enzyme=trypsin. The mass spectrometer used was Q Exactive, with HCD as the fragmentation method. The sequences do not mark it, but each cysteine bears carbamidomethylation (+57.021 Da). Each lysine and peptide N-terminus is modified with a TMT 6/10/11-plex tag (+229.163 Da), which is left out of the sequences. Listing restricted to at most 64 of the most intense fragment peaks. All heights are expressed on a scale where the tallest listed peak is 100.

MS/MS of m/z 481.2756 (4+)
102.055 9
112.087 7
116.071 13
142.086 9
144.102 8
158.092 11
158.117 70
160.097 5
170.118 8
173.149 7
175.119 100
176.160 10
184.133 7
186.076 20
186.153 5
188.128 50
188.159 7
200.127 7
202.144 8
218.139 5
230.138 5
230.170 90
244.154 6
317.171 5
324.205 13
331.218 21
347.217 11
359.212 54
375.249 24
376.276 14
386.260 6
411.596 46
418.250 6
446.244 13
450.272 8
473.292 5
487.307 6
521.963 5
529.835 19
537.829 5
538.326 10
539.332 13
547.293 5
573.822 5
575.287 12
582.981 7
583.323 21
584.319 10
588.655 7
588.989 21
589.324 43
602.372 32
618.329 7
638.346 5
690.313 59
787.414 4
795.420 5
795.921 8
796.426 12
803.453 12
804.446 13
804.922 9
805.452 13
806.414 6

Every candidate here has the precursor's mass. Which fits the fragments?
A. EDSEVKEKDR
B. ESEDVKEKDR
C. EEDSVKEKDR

Best fit: B
Matching b and y ions: 9 for A, 11 for B and 9 for C.

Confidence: 98%
Peak identities: 102.06 Imm-E, 112.09 Imm-R-NH3, 158.09 y1-NH3, 175.12 y1, 230.17 cleaved tag, 324.21 y3²⁺, 331.22 a1, 359.21 b1, 411.60 y6³⁺, 418.25 a2, 446.24 b2, 521.96 y9³⁺, 547.29 a3, 573.82 b6²⁺, 575.29 b3, 583.32 b9³⁺, 638.35 b7²⁺, 690.31 b4